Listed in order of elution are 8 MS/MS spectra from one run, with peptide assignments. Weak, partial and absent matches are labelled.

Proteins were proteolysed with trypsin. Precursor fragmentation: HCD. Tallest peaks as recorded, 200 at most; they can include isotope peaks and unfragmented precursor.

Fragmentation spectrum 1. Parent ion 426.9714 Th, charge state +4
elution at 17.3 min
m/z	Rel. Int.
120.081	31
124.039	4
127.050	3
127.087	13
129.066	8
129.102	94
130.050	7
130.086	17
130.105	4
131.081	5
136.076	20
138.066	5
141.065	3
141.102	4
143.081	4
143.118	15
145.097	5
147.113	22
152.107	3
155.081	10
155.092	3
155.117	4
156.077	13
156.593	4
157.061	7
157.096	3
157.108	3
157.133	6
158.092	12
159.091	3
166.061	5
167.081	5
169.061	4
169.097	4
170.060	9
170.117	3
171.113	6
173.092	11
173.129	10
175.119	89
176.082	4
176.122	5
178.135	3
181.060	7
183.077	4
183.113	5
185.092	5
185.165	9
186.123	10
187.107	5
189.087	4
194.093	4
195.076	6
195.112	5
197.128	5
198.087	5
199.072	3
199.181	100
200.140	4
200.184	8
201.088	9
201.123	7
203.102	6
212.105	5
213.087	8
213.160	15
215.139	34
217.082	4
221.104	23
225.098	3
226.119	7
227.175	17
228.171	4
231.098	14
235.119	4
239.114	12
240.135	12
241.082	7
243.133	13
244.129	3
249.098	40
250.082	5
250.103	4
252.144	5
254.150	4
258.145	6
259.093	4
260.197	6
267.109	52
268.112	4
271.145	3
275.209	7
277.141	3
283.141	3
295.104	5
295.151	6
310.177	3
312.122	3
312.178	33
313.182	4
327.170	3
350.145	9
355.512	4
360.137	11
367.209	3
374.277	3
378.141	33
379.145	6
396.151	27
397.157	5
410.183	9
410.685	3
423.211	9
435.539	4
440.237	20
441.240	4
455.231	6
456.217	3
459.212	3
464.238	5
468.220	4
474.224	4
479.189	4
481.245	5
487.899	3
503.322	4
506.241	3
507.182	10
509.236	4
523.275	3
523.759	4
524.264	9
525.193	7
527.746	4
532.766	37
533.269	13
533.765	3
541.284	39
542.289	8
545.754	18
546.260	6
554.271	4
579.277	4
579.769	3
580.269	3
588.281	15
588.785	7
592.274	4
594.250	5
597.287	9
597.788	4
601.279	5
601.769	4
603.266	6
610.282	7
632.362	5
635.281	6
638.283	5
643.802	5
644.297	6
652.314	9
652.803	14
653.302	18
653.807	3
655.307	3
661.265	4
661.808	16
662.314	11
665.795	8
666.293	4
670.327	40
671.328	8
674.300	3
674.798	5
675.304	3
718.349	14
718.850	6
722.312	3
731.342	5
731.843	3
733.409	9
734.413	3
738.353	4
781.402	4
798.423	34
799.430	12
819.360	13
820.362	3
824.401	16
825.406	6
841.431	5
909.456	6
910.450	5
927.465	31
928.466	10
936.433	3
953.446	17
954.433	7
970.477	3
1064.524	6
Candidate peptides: no confident match
Neutral mass: 1703.856 Da

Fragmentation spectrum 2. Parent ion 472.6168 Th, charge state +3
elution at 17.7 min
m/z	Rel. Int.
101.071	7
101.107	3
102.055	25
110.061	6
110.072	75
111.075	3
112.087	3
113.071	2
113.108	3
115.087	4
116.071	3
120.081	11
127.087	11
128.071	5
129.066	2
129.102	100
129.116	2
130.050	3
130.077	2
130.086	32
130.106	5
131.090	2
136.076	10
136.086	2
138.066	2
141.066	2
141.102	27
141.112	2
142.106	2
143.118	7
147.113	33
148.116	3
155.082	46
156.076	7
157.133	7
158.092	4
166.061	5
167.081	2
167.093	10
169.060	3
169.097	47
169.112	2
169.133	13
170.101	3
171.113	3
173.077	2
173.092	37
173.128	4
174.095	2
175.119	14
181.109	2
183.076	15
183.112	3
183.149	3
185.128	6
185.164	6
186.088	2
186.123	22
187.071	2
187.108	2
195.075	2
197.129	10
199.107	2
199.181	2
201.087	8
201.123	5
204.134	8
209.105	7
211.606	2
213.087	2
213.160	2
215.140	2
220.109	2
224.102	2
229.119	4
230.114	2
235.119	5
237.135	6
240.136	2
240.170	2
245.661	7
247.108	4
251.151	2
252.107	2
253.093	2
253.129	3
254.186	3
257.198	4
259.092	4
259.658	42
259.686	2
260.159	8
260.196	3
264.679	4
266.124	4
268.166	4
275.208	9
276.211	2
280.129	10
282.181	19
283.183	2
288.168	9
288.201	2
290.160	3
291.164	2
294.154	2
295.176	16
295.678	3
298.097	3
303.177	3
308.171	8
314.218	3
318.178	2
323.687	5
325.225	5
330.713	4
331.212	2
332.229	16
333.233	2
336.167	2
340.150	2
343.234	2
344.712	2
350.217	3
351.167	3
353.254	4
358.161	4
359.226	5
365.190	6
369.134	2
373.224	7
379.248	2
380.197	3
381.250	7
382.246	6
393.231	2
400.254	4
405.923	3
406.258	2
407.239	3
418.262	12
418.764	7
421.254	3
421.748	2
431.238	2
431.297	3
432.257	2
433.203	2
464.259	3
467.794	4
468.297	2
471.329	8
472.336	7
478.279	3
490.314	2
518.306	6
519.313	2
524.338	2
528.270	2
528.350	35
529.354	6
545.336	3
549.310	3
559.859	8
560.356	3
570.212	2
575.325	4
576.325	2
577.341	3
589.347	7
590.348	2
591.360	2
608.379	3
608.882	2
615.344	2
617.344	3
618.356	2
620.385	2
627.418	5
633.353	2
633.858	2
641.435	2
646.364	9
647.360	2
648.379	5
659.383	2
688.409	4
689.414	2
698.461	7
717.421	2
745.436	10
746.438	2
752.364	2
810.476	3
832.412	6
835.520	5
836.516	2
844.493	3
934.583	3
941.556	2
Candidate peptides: {"EAPAIVHAVPVK[+57.0215]K": 0.70}
Neutral mass: 1414.829 Da
Fragment annotation: y1-H2O = 129.102 | immonium H = 110.072 | a2 = 173.092 | y4 = 528.350 | y1 = 147.113 | y1-NH3 = 130.086 | a1 = 102.055 | internal PAI = 282.181 | y2 = 332.229 | b2-H2O = 183.076 | y7^2 = 418.262 | b3-H2O = 280.129 | y10^2 = 559.859 | internal VHA = 308.171 | b2 = 201.087 | internal PAIVHA = 589.347 | internal PAIV = 381.250 | y6 = 698.461 | y7^2 isotope = 418.764 | y4 isotope = 529.354 | internal PVK[+57.0215] = 382.246 | internal PAIVH = 518.306 | y7 = 835.520 | y5 = 627.418 | y4^2 = 264.679 | y8^2 = 467.794 | internal AVP = 268.166 | internal AIVH = 421.254 | immonium K = 101.107 | b4-H2O = 351.167 | internal VHAV = 407.239 | y10^2 isotope = 560.356 | y11^3 = 405.923 | immonium H isotope = 111.075 | y3 = 431.297 | y2-H2O = 314.218 | y11^2 = 608.379 | y8 = 934.583 | internal IVH = 350.217 | y1 isotope = 148.116 | y9^2 = 524.338 | y2 isotope = 333.233 | internal PAIVH isotope = 519.313 | y7 isotope = 836.516 | y8^2 isotope = 468.297 | a2 isotope = 174.095 | y11^2 isotope = 608.882 | y1-NH3 isotope = 131.090 | internal APA = 240.136 | internal PAI isotope = 283.183 | y11^3 isotope = 406.258 | internal PAIVHA isotope = 590.348

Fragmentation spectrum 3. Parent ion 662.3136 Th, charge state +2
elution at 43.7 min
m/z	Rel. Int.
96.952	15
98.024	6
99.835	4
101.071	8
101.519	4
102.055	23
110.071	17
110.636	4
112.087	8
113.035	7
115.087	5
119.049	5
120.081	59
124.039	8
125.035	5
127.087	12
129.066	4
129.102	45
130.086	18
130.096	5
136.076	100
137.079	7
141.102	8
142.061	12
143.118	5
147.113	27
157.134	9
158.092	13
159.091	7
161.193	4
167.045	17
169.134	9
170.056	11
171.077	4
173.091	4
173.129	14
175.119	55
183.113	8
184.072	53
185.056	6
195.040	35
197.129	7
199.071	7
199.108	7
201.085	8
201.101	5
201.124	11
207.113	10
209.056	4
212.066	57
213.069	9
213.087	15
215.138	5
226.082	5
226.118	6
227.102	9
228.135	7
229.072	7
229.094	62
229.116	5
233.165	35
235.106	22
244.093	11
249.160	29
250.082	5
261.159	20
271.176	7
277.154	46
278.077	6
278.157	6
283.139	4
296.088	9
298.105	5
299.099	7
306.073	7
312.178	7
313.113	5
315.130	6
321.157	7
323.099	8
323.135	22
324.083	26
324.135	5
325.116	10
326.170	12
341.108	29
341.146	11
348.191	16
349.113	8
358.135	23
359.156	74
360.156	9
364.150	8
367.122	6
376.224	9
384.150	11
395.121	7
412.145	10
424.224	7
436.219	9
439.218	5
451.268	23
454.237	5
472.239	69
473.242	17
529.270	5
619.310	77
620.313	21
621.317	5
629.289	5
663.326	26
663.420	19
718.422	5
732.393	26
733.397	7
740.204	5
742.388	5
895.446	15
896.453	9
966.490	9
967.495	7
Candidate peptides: {"NNEAYLFIN[-17.0265]DK": 0.65}
Neutral mass: 1322.613 Da
Fragment annotation: immonium Y = 136.076 | y5 = 619.310 | y3 = 359.156 | y4 = 472.239 | b2 = 229.094 | immonium F = 120.081 | b2-NH3 = 212.066 | internal YL = 277.154 | y1-H2O = 129.102 | internal LF-CO = 233.165 | internal YL-CO = 249.160 | b3-NH3 = 341.108 | y1 = 147.113 | y6 = 732.393 | b3 = 358.135 | immonium E = 102.055 | internal AY = 235.106 | y5 isotope = 620.313 | internal LF = 261.159 | y1-NH3 = 130.086 | y4 isotope = 473.242 | internal AYL = 348.191 | internal NE = 244.093 | y3-H2O = 341.146 | b4-NH3 = 412.145 | internal AY-CO = 207.113 | y3 isotope = 360.156 | b2-NH3 isotope = 213.069 | y8 = 966.490 | internal EA = 201.085 | internal EAY = 364.150 | internal YLF = 424.224 | immonium Y isotope = 137.079 | y8 isotope = 967.495 | y6 isotope = 733.397 | internal NEA = 315.130 | internal YL isotope = 278.157 | internal NE-H2O = 226.082 | a2 = 201.101 | y5 2nd isotope = 621.317 | internal EA-CO = 173.091

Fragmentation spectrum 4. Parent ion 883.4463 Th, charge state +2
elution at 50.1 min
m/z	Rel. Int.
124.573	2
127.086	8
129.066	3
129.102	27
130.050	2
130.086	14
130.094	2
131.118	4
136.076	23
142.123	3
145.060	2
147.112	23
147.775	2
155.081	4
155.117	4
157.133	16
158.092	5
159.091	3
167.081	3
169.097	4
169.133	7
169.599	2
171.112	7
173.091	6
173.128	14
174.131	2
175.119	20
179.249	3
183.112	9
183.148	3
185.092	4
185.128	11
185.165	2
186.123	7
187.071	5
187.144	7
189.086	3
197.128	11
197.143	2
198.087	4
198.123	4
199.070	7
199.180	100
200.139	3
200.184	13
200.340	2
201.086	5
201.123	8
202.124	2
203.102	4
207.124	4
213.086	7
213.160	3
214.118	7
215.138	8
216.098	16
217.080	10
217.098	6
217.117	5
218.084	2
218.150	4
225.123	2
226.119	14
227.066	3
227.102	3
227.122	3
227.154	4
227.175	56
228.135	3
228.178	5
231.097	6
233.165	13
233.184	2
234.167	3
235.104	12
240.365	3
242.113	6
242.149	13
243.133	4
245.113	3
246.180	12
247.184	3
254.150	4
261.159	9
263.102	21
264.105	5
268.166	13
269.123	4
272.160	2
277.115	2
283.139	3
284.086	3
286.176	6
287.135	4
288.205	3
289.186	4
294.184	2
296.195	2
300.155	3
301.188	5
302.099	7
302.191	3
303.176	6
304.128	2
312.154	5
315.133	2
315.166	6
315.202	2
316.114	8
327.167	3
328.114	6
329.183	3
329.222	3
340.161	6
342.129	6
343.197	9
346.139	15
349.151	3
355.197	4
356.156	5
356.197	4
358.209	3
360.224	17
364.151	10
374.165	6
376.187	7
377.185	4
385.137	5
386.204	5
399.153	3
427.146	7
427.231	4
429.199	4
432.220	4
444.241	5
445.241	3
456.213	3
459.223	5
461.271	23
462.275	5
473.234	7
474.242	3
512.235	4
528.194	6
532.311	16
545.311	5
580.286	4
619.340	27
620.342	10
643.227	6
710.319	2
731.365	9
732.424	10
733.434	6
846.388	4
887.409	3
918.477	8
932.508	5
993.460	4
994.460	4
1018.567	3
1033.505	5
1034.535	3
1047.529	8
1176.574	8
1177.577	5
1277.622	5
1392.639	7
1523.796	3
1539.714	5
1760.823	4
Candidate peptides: no confident match
Neutral mass: 1764.878 Da

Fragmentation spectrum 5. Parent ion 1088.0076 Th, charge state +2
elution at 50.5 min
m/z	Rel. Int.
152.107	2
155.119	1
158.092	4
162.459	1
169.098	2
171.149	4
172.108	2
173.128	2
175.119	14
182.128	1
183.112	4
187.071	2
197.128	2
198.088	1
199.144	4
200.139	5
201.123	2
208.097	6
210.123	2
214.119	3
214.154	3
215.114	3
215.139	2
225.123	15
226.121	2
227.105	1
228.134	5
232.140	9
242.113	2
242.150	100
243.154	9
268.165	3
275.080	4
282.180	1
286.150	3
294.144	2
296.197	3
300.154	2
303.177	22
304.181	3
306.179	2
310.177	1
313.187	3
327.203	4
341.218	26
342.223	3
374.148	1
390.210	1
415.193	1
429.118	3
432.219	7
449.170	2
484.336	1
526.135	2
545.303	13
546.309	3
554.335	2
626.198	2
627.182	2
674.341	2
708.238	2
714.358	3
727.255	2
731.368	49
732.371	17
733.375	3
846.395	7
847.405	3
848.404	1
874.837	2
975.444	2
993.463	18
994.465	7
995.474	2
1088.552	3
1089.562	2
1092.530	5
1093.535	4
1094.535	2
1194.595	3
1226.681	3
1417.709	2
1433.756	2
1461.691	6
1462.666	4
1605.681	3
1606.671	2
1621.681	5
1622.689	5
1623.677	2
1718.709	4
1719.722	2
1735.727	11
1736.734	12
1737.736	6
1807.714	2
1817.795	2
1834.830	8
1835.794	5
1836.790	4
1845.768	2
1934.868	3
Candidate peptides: {"LQVVNC[+57.0215]N[-17.0265]GNTVFDGELEAGR": 0.35, "LQVVNC[+57.0215]NGN[-17.0265]TVFDGELEAGR": 0.35}
Neutral mass: 2174.001 Da
Fragment annotation under the best match: b2 = 242.150 | y7 = 731.368 | b3 = 341.218 | y3 = 303.177 | y9 = 993.463 | y7 isotope = 732.371 | b2-NH3 = 225.123 | y1 = 175.119 | y5 = 545.303 | y16 isotope = 1736.734 | y16 = 1735.727 | b2 isotope = 243.154 | y2 = 232.140 | y8 = 846.395 | y9 isotope = 994.465 | y4 = 432.219 | y16 2nd isotope = 1737.736 | y15 = 1621.681 | internal QV-CO = 200.139 | y10 = 1092.530 | y15 isotope = 1622.689 | internal QV = 228.134 | internal VV = 199.144 | internal TV-H2O = 183.112 | internal VV-CO = 171.149 | y16-NH3 = 1718.709 | internal QVV = 327.203 | y1-NH3 = 158.092 | internal NC[+57.0215] = 275.080 | y10 isotope = 1093.535 | y8 isotope = 847.405 | y3-NH3 = 286.150 | b3 isotope = 342.223 | y5 isotope = 546.309 | y7 2nd isotope = 733.375 | a2 = 214.154 | internal VN = 214.119 | internal VVN = 313.187 | y3 isotope = 304.181 | internal NC[+57.0215]N[-17.0265]G = 429.118 | b6 = 714.358 | y2-NH3 = 215.114 | y9-H2O = 975.444 | internal TV = 201.123 | y10 2nd isotope = 1094.535 | internal GE = 187.071 | internal GEL = 300.154 | y16-NH3 isotope = 1719.722 | y6 = 674.341 | internal TV-CO = 173.128 | b5 = 554.335 | y9 2nd isotope = 995.474 | y8 2nd isotope = 848.404 | internal VNC[+57.0215] = 374.148 | y4-NH3 = 415.193

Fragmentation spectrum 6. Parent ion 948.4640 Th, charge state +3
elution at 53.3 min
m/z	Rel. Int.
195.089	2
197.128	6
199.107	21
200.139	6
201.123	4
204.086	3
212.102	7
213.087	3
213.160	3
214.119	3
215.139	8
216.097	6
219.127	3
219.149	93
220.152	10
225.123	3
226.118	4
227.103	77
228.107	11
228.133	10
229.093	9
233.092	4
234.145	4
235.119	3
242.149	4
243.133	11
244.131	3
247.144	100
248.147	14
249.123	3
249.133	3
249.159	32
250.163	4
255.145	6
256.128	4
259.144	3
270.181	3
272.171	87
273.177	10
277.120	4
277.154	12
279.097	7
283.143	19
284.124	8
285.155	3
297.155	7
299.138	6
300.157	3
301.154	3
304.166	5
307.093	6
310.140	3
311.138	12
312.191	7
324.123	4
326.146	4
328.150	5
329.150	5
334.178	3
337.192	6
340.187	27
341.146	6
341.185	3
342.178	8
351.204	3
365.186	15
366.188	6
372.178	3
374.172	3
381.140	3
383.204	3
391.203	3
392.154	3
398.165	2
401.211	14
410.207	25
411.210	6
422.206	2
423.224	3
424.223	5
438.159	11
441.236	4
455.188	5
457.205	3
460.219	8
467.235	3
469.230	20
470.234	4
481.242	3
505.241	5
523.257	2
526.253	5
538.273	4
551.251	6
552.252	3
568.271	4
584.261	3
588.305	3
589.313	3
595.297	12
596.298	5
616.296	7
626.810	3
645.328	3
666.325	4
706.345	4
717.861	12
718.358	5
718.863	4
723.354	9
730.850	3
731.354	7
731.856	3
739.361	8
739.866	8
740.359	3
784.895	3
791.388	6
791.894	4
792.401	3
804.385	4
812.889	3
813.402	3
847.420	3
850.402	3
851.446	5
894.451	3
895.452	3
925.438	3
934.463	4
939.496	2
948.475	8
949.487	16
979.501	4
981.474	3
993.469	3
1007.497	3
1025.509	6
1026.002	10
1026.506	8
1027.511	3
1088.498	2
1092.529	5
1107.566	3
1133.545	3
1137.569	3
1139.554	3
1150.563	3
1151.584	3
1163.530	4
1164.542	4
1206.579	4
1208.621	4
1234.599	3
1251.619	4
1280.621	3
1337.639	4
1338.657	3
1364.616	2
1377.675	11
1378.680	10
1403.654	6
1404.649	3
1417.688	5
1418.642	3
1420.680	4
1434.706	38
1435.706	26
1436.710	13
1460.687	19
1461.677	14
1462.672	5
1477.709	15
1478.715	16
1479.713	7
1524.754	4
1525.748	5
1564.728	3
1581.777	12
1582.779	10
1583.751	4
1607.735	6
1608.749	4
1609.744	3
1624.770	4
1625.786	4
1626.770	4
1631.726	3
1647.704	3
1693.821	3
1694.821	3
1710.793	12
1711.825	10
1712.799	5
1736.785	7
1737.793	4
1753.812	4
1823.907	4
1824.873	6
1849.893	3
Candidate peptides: {"VFYLGGNPEIEFPETQQK[+100.0160]QHEPR": 0.85}
PTMs: succinylation on K18
Bond coverage: 12 of 22
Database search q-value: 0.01
Neutral mass: 2842.370 Da
Stretches of unproven order: V1-F2, L4-I10, P13-E14, P22-R23
Fragment annotation: b2 = 247.144 | a2 = 219.149 | y2 = 272.171 | internal PEI = 340.187 | b3 = 410.207 | internal PEIE = 469.230 | y11-NH3 = 1460.687 | y11 isotope = 1478.715 | y11 = 1477.709 | y3 = 401.211 | b2 isotope = 248.147 | a2 isotope = 220.152 | internal LGG = 228.133 | y2 isotope = 273.177 | internal GGN = 229.093 | y11^2 isotope = 739.866 | y11^2 = 739.361 | internal LGGN = 342.178 | y11 2nd isotope = 1479.713 | internal PEIEF = 616.296 | y13-NH3 = 1736.785 | y12-NH3 = 1607.735 | y2-NH3 = 255.145 | b3 isotope = 411.210 | internal NPE = 341.146 | internal FYL = 424.223 | internal PET = 328.150 | y13-NH3 isotope = 1737.793 | y4 = 538.273 | internal PEIE isotope = 470.234 | y9 = 1251.619 | y13 = 1753.812 | y12-NH3^2 = 804.385 | y12 isotope = 1625.786 | y12 = 1624.770 | internal GGNP = 326.146 | y12-NH3 isotope = 1608.749 | y5 = 666.325 | y6 = 894.451 | b15 isotope = 1694.821 | y8 = 1150.563 | internal EIE = 372.178 | internal YLG = 334.178 | y11-NH3^2 = 730.850 | y14-NH3 = 1849.893 | y3-H2O = 383.204 | y8-NH3 = 1133.545 | y6 isotope = 895.452 | internal FYLG = 481.242 | b15 = 1693.821 | internal PET-H2O = 310.140 | y9-NH3 = 1234.599 | y14-NH3^2 = 925.438 | y12-NH3 2nd isotope = 1609.744 | y12^2 = 812.889 | internal EFP = 374.172 | internal GNPE = 398.165

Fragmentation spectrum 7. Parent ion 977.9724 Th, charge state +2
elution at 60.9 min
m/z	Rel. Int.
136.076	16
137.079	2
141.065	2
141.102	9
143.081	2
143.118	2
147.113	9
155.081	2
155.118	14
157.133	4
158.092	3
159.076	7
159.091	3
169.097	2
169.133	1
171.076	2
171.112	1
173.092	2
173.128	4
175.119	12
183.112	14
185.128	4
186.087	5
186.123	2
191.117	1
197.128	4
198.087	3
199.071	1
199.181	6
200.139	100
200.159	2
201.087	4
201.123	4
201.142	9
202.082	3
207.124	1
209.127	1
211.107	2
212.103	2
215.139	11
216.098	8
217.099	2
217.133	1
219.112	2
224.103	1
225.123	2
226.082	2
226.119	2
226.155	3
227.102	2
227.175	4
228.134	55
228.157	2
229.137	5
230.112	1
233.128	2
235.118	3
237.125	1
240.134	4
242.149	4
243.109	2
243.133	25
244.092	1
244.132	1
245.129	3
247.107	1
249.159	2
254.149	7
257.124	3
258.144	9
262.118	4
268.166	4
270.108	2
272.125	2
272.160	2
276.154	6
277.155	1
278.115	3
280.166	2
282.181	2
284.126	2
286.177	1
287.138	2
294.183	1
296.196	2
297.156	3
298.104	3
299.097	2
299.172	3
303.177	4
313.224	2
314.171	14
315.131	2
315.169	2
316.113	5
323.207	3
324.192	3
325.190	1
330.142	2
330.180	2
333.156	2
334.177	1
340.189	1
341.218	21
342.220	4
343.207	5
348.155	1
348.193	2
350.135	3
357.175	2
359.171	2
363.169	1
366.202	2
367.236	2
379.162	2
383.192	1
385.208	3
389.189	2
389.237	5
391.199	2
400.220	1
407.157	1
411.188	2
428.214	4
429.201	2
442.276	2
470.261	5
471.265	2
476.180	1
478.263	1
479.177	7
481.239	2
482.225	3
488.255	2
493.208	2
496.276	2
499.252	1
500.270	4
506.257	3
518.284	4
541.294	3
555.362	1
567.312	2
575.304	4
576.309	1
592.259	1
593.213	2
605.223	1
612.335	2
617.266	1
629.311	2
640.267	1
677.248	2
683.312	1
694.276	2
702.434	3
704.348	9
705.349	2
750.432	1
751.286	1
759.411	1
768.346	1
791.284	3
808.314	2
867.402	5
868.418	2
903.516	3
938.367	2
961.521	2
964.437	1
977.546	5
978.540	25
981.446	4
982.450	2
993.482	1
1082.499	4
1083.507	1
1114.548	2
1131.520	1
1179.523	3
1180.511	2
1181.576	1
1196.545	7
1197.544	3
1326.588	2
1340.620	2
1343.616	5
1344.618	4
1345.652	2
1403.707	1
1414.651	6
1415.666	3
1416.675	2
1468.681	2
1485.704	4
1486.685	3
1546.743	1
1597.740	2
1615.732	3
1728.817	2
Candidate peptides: {"NILEAAFNTNYE[+57.0215]EIEK": 0.60, "NILEAAFNTNYEE[+57.0215]IEK": 0.15}
Neutral mass: 1953.930 Da
Fragment annotation under the best match: a2 = 200.139 | b2 = 228.134 | internal LE = 243.133 | b3 = 341.218 | immonium Y = 136.076 | internal LEA = 314.171 | internal LE-CO = 215.139 | y2-H2O = 258.144 | y1 = 147.113 | y5 = 704.348 | internal NT = 216.098 | internal YE[+57.0215]E = 479.177 | y9 = 1196.545 | y2 = 276.154 | internal IL-CO = 199.181 | y11 = 1414.651 | y3 = 389.237 | y6 = 867.402 | b4 = 470.261 | b2 isotope = 229.137 | internal E[+57.0215]E = 316.113 | y10 = 1343.616 | y4 = 518.284 | y4-H2O = 500.270 | y8 = 1082.499 | y7 = 981.446 | internal IL = 227.175 | internal FN = 262.118 | y12 = 1485.704 | internal EA = 201.087 | y10 isotope = 1344.618 | b3 isotope = 342.220 | y9 isotope = 1197.544 | internal LEAA = 385.208 | internal NT-H2O = 198.087 | b3-H2O = 323.207 | internal YE[+57.0215] = 350.135 | y11 isotope = 1415.666 | b3-NH3 = 324.192 | internal NY = 278.115 | b5 = 541.294 | internal E[+57.0215]E-H2O = 298.104 | y9-NH3 = 1179.523 | y7 isotope = 982.450 | internal NTN = 330.142 | y5 isotope = 705.349 | internal E[+57.0215]EI-H2O = 411.188 | internal AFN = 333.156 | internal AA = 143.081 | internal EAA = 272.125 | internal AF = 219.112 | internal EA-CO = 173.092 | y10-NH3 = 1326.588 | y12-NH3 = 1468.681 | b4 isotope = 471.265 | b2-NH3 = 211.107 | internal E[+57.0215]EI = 429.201 | b6 = 612.335 | internal TNY = 379.162 | a3 = 313.224 | internal NT isotope = 217.099 | internal LE-H2O = 225.123 | y11 2nd isotope = 1416.675 | immonium Y isotope = 137.079 | y2 isotope = 277.155 | b7 = 759.411 | y7-NH3 = 964.437 | internal AF-CO = 191.117 | internal FNT = 363.169 | internal YE[+57.0215]EI = 592.259 | y8 isotope = 1083.507

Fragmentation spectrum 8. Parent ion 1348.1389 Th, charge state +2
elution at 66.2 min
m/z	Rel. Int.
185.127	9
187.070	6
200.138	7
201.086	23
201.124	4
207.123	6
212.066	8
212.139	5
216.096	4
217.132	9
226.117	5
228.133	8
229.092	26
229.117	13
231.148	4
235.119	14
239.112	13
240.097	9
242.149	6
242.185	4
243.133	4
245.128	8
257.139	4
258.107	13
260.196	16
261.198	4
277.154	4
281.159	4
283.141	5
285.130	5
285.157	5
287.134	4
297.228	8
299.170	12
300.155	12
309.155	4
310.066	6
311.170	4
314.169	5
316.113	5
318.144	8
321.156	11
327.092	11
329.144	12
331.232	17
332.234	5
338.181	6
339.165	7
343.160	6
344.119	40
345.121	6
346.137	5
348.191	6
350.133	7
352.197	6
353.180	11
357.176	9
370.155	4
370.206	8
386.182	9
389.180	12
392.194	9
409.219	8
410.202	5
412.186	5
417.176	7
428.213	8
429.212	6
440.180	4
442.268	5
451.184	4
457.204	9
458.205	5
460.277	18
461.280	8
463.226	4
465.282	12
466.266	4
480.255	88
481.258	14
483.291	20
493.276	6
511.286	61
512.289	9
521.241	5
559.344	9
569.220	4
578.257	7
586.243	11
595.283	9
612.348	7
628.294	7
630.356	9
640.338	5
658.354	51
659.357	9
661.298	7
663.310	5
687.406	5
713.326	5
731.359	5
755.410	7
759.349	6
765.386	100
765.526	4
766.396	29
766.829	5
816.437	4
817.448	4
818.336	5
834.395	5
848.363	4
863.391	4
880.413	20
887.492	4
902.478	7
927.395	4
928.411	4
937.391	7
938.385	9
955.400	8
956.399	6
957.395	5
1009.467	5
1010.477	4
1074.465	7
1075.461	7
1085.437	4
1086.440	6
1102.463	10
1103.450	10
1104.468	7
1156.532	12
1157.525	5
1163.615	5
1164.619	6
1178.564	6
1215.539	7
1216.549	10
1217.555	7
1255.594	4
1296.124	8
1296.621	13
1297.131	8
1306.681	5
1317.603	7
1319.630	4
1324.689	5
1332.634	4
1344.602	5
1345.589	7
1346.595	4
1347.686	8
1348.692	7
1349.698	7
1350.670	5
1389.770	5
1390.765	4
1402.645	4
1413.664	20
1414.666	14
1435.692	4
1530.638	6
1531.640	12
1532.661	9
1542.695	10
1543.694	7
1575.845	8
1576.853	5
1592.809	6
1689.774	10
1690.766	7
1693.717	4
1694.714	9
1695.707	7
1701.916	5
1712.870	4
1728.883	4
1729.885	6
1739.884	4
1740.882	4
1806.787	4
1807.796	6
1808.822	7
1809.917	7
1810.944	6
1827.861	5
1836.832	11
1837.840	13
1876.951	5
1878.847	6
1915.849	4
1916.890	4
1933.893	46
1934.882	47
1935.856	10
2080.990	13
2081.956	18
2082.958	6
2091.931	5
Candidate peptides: {"NNDLEMTHFIEGEYLAEQ[+0.9840]VEAIK selected as M+1": 0.75, "NNDLEMTHFIEGEYLAEQVEAIK selected as M+2": 0.10}
Neutral mass: 2694.263 Da (M+1 peak)
Fragment annotation under the best match: b3 = 344.119 | b2 = 229.092 | y4 = 460.277 | y3 = 331.232 | y2 = 260.196 | b13 isotope = 1531.640 | b3-NH3 = 327.092 | b5 = 586.243 | b10 isotope = 1216.549 | b9 = 1102.463 | y5 = 559.344 | b14 isotope = 1694.714 | b4 = 457.204 | y4 isotope = 461.280 | b8 = 955.400 | b2-NH3 = 212.066 | b14 2nd isotope = 1695.707 | b10 = 1215.539 | a9 = 1074.465 | b10 2nd isotope = 1217.555 | b8-H2O = 937.391 | a9 isotope = 1075.461 | b8 isotope = 956.399 | b9-NH3 isotope = 1086.440 | y10 = 1164.619 | y14 = 1592.809 | b15 isotope = 1807.796 | b13 = 1530.638 | b3 isotope = 345.121 | b4 isotope = 458.205 | y12 = 1350.670 | b11 = 1344.602 | b7 = 818.336 | b8 2nd isotope = 957.395 | y16 = 1876.951 | y4-H2O = 442.268 | y13-H2O^2 = 731.359 | y3 isotope = 332.234 | b5-NH3 = 569.220 | b15 = 1806.787 | y15 = 1739.884 | b4-NH3 = 440.180 | y2 isotope = 261.198 | b14 = 1693.717 | a8 = 927.395 | y2-H2O = 242.185 | b9-NH3 = 1085.437 | y15 isotope = 1740.882